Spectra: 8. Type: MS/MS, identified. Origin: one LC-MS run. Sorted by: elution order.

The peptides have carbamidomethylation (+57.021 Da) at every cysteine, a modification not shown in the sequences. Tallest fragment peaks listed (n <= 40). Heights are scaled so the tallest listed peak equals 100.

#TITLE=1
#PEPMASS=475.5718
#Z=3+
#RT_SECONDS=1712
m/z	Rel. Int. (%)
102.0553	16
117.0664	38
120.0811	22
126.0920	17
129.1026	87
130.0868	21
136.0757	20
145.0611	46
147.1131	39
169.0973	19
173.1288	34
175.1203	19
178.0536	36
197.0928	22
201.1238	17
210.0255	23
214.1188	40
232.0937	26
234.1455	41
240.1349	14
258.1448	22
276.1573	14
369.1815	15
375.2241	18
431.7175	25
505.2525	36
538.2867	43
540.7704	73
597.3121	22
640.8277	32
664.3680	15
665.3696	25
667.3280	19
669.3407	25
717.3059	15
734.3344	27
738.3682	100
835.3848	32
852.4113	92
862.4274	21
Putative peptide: SGSLAFKQENESK - firm, 99%
Precursor error: -0.5 ppm
Order taken from the database: Q8-E11
Explained peaks:
ion	m/z
y1-H2O	129.10
y9^2	540.77
b2	145.06
y2	234.15
y1	147.11
a2	117.07
y8^2	505.25
int SL-CO	173.13
y11^2	640.83
y6	734.33
b3	232.09
y12^2	669.34
y7^2	431.72
immonium F	120.08
y10^2	597.31
int GSL	258.14
y1-NH3	130.09
y7	862.43
int SL	201.12
immonium E	102.06
y6-NH3	717.31
int GSL-H2O	240.13

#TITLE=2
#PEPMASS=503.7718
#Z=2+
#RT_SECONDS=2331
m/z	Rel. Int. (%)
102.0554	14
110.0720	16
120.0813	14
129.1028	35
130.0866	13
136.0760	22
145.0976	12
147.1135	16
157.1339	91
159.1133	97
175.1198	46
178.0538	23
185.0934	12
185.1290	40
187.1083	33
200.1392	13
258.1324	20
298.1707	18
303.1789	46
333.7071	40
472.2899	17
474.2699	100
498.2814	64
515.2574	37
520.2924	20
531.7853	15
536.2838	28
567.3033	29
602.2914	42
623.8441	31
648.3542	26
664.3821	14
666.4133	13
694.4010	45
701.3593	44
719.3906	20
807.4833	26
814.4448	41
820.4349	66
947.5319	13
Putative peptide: SVTAQTLMR - good, 95%
Precursor error: +1.3 ppm
Order taken from the database: S1-V2, T6-M8
Explained peaks:
ion	m/z
a2	159.11
y7	820.43
y1	175.12
b2	187.11
y5	648.35
y4	520.29
y6	719.39
Likely interfering peptide: NIRNPVIVSPDAGR, charge 3, m/z 503.28; its peaks: y3 303.18, b4 498.28, y5 515.26, y6 602.29, b6 694.40, y7 701.36, b7 807.48, y8 814.44

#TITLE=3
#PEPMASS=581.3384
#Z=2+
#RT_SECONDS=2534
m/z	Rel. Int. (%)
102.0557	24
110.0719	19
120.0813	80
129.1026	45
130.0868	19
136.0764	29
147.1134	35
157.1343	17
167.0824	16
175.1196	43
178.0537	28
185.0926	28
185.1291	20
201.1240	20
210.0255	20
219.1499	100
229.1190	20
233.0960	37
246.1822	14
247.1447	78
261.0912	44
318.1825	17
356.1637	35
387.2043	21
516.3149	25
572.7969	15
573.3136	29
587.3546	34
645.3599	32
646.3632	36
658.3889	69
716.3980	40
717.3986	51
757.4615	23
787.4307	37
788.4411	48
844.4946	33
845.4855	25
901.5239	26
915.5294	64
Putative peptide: VFASVAAGGGVVK - firm, 99%
Precursor error: +5.9 ppm
Order taken from the database: V1-F2, G8-V11
Explained peaks:
ion	m/z
a2	219.15
immonium F	120.08
b2	247.14
y8	658.39
y11	915.53
y1-H2O	129.10
b7	646.36
y1	147.11
y7	587.35
y10	844.49
y6	516.31
y9	757.46
b4-H2O	387.20
y1-NH3	130.09
b3	318.18
y2	246.18

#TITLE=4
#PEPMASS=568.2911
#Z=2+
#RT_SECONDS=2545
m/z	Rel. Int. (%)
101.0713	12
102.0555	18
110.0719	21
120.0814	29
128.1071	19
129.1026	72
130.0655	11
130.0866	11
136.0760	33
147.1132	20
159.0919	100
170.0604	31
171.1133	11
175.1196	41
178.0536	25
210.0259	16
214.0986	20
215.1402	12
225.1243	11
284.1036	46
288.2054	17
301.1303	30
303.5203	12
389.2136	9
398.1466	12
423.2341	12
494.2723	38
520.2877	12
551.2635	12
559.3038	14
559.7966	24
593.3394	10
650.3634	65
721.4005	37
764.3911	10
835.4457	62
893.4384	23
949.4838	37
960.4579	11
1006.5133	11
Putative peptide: WNNAGVAFTR - firm, 99%
Precursor error: +9.3 ppm
Order taken from the database: F8-T9
Explained peaks:
ion	m/z
immonium W	159.09
y6	650.36
y8	835.45
b2-NH3	284.10
y1	175.12
y4	494.27
y9	949.48
y7	721.40
b2	301.13
immonium F	120.08
y3	423.23
b3-NH3	398.15
int VA	171.11
y5	593.34

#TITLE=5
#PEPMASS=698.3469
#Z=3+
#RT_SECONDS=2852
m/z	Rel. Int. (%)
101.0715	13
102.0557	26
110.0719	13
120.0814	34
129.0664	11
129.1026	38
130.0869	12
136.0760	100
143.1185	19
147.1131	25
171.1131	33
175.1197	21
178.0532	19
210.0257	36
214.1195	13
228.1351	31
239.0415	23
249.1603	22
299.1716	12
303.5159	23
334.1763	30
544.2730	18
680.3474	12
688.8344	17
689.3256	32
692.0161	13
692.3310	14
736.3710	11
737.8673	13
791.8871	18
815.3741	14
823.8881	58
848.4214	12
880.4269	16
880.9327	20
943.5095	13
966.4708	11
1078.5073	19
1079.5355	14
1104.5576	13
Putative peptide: VAYIGDGNNM(ox)VHSLMIGASK - good, 85%; alternatively none of these - speculative, 15%
Precursor error: +5.1 ppm
Order taken from the database: V1-A2, G5-D6, G7-V11, H12-S19
Explained peaks:
ion	m/z
immonium Y	136.08
y16^2	823.89
y1-H2O	129.10
b2	171.11
b3	334.18
y1	147.11
y17^2 M+1	880.93
a2	143.12
y16-CH4SO^2	791.89
y17^2	880.43
y16-NH3^2	815.37
immonium H	110.07
int GA-CO	101.07
y9	943.51
y14^2	737.87
y1-NH3	130.09
int GA	129.07

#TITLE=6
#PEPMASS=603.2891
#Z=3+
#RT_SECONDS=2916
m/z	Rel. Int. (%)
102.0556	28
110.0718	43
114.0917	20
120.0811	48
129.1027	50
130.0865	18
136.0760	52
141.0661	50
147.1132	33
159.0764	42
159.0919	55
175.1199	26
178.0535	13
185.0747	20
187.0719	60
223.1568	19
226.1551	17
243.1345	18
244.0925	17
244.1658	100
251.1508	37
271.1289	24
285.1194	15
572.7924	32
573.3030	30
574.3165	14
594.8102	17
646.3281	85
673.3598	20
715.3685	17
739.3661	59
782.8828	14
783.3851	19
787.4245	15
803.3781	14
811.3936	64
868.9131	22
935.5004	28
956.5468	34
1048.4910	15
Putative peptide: ADGSWFCLRPSGTEPK - firm, 99%
Precursor error: +5.3 ppm
Order taken from the database: C7-R9, P10-E14
Explained peaks:
ion	m/z
y2	244.17
y11^2	646.33
y14^2	811.39
b2	187.07
y12^2	739.37
immonium W	159.09
y1-H2O	129.10
immonium F	120.08
a2	159.08
y1	147.11
y10^2	572.79
immonium E	102.06
y15^2	868.91
y13^2 M+1	783.39
y1-NH3	130.09
b3	244.09
y7	715.37
y2-H2O	226.16
y13^2	782.88

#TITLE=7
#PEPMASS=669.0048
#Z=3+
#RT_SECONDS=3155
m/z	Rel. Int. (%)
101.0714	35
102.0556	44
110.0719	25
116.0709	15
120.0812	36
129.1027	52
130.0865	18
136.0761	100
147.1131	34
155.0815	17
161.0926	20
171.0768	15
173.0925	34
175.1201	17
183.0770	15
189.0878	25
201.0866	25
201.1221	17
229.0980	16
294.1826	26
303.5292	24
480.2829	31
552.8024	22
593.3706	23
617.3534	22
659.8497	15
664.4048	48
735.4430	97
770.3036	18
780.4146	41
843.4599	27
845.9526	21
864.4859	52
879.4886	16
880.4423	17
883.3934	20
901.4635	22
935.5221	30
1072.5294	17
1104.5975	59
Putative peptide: EAYEASHIPGAVYLDLEK - good, 90%
Precursor error: +4.3 ppm
Order taken from the database: E1-A2, Y3-I8, P9-A11, L14-E17
Explained peaks:
ion	m/z
immonium Y	136.08
y10	1104.60
y1-H2O	129.10
a1	102.06
y6	780.41
y1	147.11
a2	173.09
b2	201.09
immonium H	110.07
y5	617.35
y10^2	552.80
b8-H2O	883.39
y1-NH3	130.09
int PG	155.08
y7	879.49
b2-H2O	183.08

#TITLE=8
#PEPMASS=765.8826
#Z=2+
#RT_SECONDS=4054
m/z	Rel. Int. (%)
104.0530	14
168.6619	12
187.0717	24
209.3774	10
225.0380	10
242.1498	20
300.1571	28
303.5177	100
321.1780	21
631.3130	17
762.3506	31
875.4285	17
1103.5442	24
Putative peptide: DALQDLLMFYSSK - firm, 99%
Precursor error: +4.6 ppm
Order taken from the database: D1-A2, D5-L6, F9-Y10, S11-K13
Explained peaks:
ion	m/z
y6	762.35
b3	300.16
b2	187.07
y9	1103.54
y3	321.18
int LQ	242.15
y7	875.43
y5	631.31
immonium M	104.05

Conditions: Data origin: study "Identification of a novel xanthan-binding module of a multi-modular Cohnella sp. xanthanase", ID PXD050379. Material from Cohnella sp. was analysed. Recorded for this sample: strain: 56 VKM B-36720; genome: JAZDQE000000000; material: culture supernatant (secretome); extract: in-gel tryptic digest. The digesting enzyme was trypsin. Fragmentation by HCD; spectra measured on Q Exactive HF.